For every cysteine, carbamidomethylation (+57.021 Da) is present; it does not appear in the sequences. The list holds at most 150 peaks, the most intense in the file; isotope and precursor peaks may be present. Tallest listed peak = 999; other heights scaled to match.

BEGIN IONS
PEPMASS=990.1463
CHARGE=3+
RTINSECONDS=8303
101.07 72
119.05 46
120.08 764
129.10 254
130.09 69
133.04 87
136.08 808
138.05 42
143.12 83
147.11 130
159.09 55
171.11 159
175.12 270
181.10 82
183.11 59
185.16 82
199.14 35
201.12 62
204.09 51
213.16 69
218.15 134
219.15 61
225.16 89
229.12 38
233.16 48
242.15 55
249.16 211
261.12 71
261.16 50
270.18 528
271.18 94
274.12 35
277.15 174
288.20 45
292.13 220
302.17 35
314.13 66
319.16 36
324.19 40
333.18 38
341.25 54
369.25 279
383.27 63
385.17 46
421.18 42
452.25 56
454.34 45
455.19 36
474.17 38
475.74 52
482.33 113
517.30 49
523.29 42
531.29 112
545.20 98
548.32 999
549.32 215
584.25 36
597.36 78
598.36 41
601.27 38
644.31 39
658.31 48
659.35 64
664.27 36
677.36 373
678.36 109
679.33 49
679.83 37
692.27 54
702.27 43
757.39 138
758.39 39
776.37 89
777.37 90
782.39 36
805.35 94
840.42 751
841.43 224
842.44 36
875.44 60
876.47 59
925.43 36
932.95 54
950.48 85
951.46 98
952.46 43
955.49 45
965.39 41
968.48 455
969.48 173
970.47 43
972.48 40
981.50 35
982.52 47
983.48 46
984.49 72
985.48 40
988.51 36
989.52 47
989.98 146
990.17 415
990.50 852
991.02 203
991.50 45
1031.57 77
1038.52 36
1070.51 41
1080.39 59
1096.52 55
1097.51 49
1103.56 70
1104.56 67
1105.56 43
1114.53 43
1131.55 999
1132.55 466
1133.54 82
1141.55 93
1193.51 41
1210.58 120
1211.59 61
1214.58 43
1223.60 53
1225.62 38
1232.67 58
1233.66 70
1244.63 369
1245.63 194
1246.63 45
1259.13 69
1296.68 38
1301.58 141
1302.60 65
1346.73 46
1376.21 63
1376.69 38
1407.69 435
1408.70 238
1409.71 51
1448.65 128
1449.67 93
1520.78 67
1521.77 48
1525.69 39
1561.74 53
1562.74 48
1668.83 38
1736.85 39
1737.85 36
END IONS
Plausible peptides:
1) GLVVLDCPTDACFIYIYQYEPYLR, probability 0.99
Modifications: only the fixed ones
Chemical formula: C138H202N30O39S2
Intensity explained: 66%
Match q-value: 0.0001
Protein: Transmembrane 6 superfamily member 2 (Tm6sf2, Q8R1J1)
Protein positions: 236-259
Species: Mus musculus
Precursor neutral mass: 2967.417 Da
Order not fixed by the main ion series: G1-L2, P8-T9, P21-Y22
Fragment annotation: y1 +R (175.12) | y2 +L (288.20) | y4 +PY (548.32) | y5 +E (677.36) | y6 +Y (840.42) | y7 +Q (968.48) | y8 +Y (1131.55) | y9 +I (1244.63) | y10 +Y (1407.69) | y11 +I (1520.78) | b2 +GL (171.11) | b3 +V (270.18) | b4 +V (369.25) | b5 +L (482.33) | b6 +D (597.36) | b7 +C (757.39) | b9 +PT (955.49) | b10 +D (1070.51) | b11 +A (1141.55) | b12 +C (1301.58) | b13 +F (1448.65) | b14 +I (1561.74) | y4-17 (531.29) | y5-18 (659.35) | y7-18 (950.48) | y7-17 (951.46) | y7-18(2+) (475.74) | a2 (143.12) | a4 (341.25) | a5 (454.34) | internal LV-28 (185.16) | internal VV (199.14) | internal LD-28 (201.12) | internal LV (213.16) | internal LD (229.12) | internal FI-28 (233.16) | internal IY-28 (249.16) | internal PY (261.12) | internal FI (261.16) | internal IY (277.15) | internal YQ (292.13) | internal PTD (314.13) | internal PTDA (385.17) | internal YQY (455.19) | internal DCPT (474.17) | internal PTDAC (545.20) | internal PTDACF (692.27) | immonium Q (101.07) | immonium F (120.08) | immonium C(cam) (133.04) | immonium Y (136.08) | b3+i (271.18) | y4+i (549.32) | y5+i (678.36) | b7+i (758.39) | y6+i (841.43) | y7-17+i (952.46) | y7+i (969.48) | y8+i (1132.55) | y9+i (1245.63) | y9+2i (1246.63) | y10+i (1408.70) | y10+2i (1409.71) | b14+i (1562.74)

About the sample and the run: The sample analysed here came from Mus musculus. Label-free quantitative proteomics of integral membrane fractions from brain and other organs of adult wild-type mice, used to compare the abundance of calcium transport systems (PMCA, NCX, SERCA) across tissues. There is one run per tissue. The peptides result from digestion with trypsin.